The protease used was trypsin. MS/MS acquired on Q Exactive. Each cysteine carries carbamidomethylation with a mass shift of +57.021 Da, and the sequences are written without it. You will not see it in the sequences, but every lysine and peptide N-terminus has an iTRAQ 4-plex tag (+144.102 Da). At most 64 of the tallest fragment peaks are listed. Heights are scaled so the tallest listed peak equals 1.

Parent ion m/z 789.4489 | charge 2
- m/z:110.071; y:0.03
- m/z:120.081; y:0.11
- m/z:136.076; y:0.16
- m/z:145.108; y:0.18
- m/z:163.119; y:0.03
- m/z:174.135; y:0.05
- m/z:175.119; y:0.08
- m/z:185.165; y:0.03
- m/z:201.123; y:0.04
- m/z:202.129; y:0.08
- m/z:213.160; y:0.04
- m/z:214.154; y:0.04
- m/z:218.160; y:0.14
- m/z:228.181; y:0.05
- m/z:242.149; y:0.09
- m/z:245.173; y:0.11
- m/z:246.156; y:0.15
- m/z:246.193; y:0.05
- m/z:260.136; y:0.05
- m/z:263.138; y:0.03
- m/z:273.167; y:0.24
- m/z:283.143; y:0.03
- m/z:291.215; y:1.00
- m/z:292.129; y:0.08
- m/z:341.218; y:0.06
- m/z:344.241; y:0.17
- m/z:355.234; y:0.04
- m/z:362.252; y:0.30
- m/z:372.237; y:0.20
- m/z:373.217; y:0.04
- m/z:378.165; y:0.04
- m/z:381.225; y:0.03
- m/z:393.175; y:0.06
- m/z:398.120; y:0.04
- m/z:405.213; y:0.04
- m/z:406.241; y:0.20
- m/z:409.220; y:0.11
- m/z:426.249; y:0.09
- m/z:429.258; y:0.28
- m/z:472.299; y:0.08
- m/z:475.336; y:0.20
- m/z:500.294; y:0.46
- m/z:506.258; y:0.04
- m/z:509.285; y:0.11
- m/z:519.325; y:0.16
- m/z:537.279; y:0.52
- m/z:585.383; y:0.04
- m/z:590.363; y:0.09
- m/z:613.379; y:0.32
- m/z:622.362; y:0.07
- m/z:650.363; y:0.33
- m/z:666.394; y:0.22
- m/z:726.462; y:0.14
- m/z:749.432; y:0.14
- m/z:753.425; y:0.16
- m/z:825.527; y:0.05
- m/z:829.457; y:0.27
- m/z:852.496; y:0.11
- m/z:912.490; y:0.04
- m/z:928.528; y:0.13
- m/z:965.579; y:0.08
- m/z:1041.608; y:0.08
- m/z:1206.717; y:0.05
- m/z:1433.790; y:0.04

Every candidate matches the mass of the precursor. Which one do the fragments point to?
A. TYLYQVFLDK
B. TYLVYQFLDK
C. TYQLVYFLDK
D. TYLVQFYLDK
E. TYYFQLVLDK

Option C, TYQLVYFLDK.

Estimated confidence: strong
Peak identities:
mz,ion
291.215,y1
406.241,y2
519.325,y3
666.394,y4
829.457,y5
928.528,y6
1041.608,y7
246.156,b1
409.220,b2
537.279,b3
650.363,b4
749.432,b5
912.490,b6
218.160,a1
381.225,a2
509.285,a3
185.165,internal LV-CO
213.160,internal LV
214.154,internal QL-CO
242.149,internal QL
263.138,internal VY
292.129,internal YQ
341.218,internal QLV
405.213,internal YQL
120.081,imm. F
136.076,imm. Y
145.108,intact tag